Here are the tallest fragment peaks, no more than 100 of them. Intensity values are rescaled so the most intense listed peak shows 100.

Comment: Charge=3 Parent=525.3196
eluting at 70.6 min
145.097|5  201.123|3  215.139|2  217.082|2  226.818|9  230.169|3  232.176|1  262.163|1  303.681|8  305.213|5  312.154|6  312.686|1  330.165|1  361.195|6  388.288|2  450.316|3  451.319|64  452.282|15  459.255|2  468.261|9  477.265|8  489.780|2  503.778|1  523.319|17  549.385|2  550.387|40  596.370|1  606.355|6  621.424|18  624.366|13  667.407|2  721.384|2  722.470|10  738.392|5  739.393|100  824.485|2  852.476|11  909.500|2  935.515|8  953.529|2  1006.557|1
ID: (tmtpro)-FATDITAVK(tmtpro)
How sure: very high
Mods: a TMTpro tag on the N-terminus and a TMTpro tag on K9
Formula: C60[13C]14H122N12[15N]4O20
Precursor neutral mass: 1572.937 Da
Residues whose order the peaks leave open: none
Peaks accounted for:
451.319  y_1
550.387  y_2
621.424  y_3
722.470  y_4
452.282  b_1
523.319  b_2
624.366  b_3
739.393  b_4
852.476  b_5
953.529  b_6
606.355  b_3-H2O
721.384  b_4-H2O
935.515  b_6-H2O
1006.557  b_7-H2O
596.370  a_3
824.485  a_5
215.139  internal IT
217.082  internal TD
312.154  internal TDI-H2O
330.165  internal TDI
305.213  cleaved tag

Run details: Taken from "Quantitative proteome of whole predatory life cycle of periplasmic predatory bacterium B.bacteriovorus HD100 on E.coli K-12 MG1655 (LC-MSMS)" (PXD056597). Organism of origin: Bdellovibrio bacteriovorus HD100. Conditions of this sample: strain: HD100 and K-12 MG1655; material: cell pellet; genotype: wild type; medium: Ca/HEPES buffer. The peptides result from digestion with trypsin. Measured on Orbitrap Fusion Lumos.